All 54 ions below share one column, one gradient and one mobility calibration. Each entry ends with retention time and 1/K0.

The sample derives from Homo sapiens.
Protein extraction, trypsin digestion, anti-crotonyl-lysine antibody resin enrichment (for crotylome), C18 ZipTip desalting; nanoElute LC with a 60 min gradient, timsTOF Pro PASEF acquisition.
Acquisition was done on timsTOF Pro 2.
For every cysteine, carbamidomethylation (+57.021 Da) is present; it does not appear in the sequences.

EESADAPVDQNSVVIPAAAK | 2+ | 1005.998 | 34.5 min | 1.180
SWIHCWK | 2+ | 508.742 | 17.6 min | 0.856
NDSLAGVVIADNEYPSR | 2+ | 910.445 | 44.0 min | 1.128
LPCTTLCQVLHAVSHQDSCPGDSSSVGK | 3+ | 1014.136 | 51.2 min | 1.093
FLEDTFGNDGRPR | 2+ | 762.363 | 24.4 min | 1.040
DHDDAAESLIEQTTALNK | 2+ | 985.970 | 47.3 min | 1.152
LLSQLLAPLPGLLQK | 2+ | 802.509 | 80.9 min | 1.093
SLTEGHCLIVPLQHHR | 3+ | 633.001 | 19.2 min | 0.918
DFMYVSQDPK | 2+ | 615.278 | 28.6 min | 0.956
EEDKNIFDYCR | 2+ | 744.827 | 22.7 min | 0.997
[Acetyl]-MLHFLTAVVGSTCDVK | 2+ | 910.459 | 84.7 min | 1.171
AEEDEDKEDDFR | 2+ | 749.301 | 6.4 min | 1.025
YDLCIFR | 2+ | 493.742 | 46.1 min | 0.842
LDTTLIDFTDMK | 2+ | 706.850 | 63.7 min | 1.007
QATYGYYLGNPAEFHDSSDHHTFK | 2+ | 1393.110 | 31.2 min | 1.349
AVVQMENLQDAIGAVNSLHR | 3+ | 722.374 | 60.7 min | 0.987
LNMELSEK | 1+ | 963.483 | 16.7 min | 1.159
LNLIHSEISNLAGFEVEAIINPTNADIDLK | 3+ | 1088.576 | 83.7 min | 1.104
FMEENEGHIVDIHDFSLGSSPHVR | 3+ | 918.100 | 46.4 min | 1.117
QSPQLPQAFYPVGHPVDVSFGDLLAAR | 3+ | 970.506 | 78.7 min | 1.057
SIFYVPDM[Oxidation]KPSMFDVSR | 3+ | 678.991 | 55.7 min | 0.881
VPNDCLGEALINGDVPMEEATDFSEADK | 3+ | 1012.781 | 75.1 min | 1.062
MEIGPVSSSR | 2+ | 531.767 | 17.5 min | 0.869
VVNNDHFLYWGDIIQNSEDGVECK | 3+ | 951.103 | 65.3 min | 1.031
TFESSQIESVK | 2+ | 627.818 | 17.9 min | 0.954
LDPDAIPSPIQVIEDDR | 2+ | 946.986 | 74.9 min | 1.147
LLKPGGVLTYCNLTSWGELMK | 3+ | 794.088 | 72.7 min | 0.961
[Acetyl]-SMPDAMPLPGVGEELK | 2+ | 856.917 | 74.1 min | 1.119
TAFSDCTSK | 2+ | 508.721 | 4.6 min | 0.820
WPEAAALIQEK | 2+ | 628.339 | 43.8 min | 0.955
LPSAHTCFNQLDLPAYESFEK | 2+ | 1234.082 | 55.9 min | 1.292
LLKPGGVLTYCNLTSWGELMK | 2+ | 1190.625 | 72.8 min | 1.315
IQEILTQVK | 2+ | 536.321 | 25.3 min | 0.894
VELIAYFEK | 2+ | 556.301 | 53.4 min | 0.878
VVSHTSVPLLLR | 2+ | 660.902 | 31.2 min | 1.002
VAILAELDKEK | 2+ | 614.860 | 31.0 min | 0.985
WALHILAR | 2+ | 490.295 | 34.9 min | 0.864
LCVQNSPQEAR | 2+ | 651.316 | 7.5 min | 0.945
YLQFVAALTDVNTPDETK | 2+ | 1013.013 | 68.2 min | 1.298
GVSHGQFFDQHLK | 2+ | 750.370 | 12.7 min | 1.074
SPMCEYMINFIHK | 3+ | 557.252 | 51.5 min | 0.832
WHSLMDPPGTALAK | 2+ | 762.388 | 34.8 min | 1.045
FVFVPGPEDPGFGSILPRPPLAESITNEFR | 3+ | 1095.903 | 83.5 min | 1.130
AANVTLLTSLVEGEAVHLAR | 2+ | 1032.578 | 76.8 min | 1.300
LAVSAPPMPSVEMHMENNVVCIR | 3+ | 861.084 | 61.2 min | 0.988
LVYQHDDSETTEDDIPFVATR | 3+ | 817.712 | 44.0 min | 0.943
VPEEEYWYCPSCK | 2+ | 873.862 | 34.0 min | 1.071
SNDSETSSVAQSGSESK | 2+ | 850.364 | 4.4 min | 1.045
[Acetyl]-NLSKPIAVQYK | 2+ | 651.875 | 18.2 min | 0.982
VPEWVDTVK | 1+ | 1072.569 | 30.2 min | 1.128
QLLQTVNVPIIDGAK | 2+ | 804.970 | 60.8 min | 1.062
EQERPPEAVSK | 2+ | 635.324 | 4.4 min | 0.917
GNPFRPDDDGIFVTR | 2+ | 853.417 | 39.7 min | 1.078
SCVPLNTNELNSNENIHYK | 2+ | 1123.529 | 30.0 min | 1.232